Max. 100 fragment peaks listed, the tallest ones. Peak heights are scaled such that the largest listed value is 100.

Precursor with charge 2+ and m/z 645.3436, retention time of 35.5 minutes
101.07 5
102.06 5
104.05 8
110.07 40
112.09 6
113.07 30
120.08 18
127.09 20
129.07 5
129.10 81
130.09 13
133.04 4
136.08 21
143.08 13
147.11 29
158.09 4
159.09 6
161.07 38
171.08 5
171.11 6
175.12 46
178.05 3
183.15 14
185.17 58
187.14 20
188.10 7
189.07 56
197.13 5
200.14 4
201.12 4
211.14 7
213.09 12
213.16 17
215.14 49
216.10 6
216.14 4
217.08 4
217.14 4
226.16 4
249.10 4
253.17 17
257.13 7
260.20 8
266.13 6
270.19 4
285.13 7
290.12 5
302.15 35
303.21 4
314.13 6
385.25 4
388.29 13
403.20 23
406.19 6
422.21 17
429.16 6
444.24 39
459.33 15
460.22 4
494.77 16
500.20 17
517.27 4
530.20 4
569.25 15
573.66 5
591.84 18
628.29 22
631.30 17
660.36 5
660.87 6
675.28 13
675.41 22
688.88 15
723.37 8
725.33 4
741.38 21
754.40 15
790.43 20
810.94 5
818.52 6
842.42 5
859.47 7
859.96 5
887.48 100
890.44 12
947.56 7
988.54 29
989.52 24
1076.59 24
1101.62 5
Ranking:
  GMITPDTDAKLK | 0.99
Mods: none | Formula: C55H96N14O19S | Theoretical neutral mass: 1288.6697 Da | Bond coverage: 9 of 11 | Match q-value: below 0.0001 | Protein's organism: Dreissena polymorpha | Precursor neutral mass: 1288.673 Da | Order not fixed by the main ion series: G1-M2, T7-D8
Fragment matches:
| m/z | ion |
|---|---|
| 104.05 | imm(M) |
| 129.10 | y1-H2O |
| 130.09 | y1-NH3 |
| 147.11 | y1 |
| 161.07 | a2 |
| 189.07 | b2 |
| 260.20 | y2 |
| 302.15 | b3 |
| 314.13 | internal-TPD |
| 388.29 | y3 |
| 403.20 | b4 |
| 429.16 | internal-PDTD |
| 444.24 | y8^2 |
| 459.33 | y4 |
| 494.77 | y9^2 |
| 500.20 | internal-PDTDA |
| 628.29 | internal-PDTDAK |
| 675.41 | y6 |
| 790.43 | y7 |
| 887.48 | y8 |
| 988.54 | y9 |
| 1101.62 | y10 |

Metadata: Sample organism: Dreissena polymorpha. Proteins were cut into peptides with trypsin. The mass spectrometer was Q Exactive HF.